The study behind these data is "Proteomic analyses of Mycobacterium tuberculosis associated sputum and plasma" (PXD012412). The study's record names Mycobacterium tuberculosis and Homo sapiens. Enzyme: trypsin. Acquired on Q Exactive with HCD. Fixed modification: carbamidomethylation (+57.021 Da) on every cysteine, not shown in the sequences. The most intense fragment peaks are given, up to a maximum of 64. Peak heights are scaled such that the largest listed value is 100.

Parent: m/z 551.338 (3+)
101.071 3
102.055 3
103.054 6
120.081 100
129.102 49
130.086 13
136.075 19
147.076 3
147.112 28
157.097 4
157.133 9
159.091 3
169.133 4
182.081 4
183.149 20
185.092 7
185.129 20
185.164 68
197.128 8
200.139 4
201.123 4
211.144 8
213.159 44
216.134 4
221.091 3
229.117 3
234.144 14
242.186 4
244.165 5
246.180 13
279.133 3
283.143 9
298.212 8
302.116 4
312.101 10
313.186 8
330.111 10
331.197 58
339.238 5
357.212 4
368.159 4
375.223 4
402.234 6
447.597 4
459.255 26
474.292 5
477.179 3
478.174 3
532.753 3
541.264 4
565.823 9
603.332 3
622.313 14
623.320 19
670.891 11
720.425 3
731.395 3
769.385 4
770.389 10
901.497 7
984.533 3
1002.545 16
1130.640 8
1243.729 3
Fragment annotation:
147.112 → y1
246.180 → y2
375.223 → y3
474.292 → y4
603.332 → y5
731.395 → y6
901.497 → y8
1002.545 → y9
1130.640 → y10
565.823 → y10^2
1243.729 → y11
670.891 → y12^2
447.597 → y12^3
720.425 → y13^2
213.159 → b2
129.102 → y1-18
130.086 → y1-17
357.212 → y3-18
984.533 → y9-18
185.164 → a2
339.238 → int. PLK
101.071 → Q immonium
102.055 → E immonium
Shortlist:
1. VIVPLKTGLQEVEVK | 0.99
Modified residues: none; Monoisotopic mass: 1650.9920 Da; Cleavages seen: 12 of 14; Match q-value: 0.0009; Measured neutral mass: 1650.992 Da; Specificity: one end was not made by the enzyme; Stretches of unproven order: V1-I2, G8-L9